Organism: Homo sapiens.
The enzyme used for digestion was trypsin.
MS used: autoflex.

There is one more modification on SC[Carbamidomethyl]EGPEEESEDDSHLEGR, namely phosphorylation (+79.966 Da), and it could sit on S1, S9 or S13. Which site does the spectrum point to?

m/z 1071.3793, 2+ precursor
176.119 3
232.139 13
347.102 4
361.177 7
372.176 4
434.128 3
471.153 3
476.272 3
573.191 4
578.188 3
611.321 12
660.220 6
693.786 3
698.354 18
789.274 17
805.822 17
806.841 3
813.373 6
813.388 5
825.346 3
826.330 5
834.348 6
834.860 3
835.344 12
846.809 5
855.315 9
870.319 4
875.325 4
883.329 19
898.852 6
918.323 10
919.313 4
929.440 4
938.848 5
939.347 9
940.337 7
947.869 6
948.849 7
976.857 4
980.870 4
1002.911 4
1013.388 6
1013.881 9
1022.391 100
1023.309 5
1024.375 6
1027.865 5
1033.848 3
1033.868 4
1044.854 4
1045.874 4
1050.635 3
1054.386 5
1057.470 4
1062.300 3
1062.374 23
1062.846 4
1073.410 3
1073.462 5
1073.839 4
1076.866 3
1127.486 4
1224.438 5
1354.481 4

A modification at S9 accounts for y6 at 698.354, y7 at 813.388 and y9 at 1057.470, whereas one at S13 does not. Compatible with b7 at 789.274, y15++ at 883.329 and b8 at 918.323: S9. Not compatible: S1. Site = S9; peptide = SC[Carbamidomethyl]EGPEEES[Phospho]EDDSHLEGR.

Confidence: 99%
Peak assignments: y2 (232.139), int(C[Carbamidomethyl]EG) (347.102), y3 (361.177), b4 (434.128), y5 (611.321), b6 (660.220), y6 (698.354), b7 (789.274), y14-H3PO4++ (805.822), y7 (813.388), y15-H3PO4++ (834.348), y15++ (883.329), y16-H3PO4++ (898.852), b8 (918.323), y16-H2O++ (938.848), y16-NH3++ (939.347), y16++ (947.869), p-H3PO4++ (1022.391), y17++ (1027.865), y9 (1057.470), p-H2O++ (1062.374), y10 (1224.438)